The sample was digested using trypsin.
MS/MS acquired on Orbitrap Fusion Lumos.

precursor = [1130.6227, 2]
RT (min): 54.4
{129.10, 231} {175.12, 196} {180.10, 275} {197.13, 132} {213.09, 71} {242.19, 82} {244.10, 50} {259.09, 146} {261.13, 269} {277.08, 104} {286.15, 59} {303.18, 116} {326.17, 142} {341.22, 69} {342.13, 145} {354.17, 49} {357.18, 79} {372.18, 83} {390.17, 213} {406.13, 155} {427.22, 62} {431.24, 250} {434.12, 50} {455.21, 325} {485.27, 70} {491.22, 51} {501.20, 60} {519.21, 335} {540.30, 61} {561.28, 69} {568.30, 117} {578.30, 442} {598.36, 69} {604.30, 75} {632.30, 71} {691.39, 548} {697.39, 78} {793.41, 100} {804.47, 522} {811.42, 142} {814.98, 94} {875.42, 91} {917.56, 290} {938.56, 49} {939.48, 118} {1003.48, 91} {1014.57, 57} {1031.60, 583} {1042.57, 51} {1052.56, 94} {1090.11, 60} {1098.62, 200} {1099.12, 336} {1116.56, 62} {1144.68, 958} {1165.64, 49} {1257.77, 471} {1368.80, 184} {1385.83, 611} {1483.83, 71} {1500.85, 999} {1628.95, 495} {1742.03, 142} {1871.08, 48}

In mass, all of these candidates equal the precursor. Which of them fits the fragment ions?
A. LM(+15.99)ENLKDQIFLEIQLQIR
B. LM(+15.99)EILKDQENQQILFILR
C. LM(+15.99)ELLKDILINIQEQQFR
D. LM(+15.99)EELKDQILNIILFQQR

The peptide is LM(+15.99)EELKDQILNIILFQQR (D). b and y ions with a match: 4 for A, 6 for B, 5 for C and 23 for D.

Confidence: 0.99
Interpreted peaks: y1 (175.12), y2 (303.18), y3 (431.24), y4 (578.30), y5 (691.39), y6 (804.47), y7 (917.56), y8 (1031.60), y9 (1144.68), y10 (1257.77), y11 (1385.83), y12 (1500.85), y13 (1628.95), y13++ (814.98), y14 (1742.03), y15 (1871.08), b2 (261.13), b3 (390.17), b4 (519.21), b5 (632.30), b7 (875.42), b8 (1003.48), b9 (1116.56), y2-NH3 (286.15), y4-NH3 (561.28), y8-NH3 (1014.57), y11-NH3 (1368.80), y12-NH3 (1483.83), b2-CH4SO (197.13), b3-CH4SO (326.17), b4-CH4SO (455.21), b4-H2O (501.20), b5-CH4SO (568.30), b7-CH4SO (811.42), b8-CH4SO (939.48), b9-CH4SO (1052.56), a4 (491.22), a5 (604.30), prec-CH4SO++ (1098.62), int. LK (242.19), int. EE (259.09), int. M(+15.99)E (277.08), int. ILN (341.22), int. EEL-H2O (354.17), int. DQI (357.18), int. EEL (372.18), int. M(+15.99)EE (406.13), int. LKDQ (485.27), prec-CH4SO++ 13C (1099.12)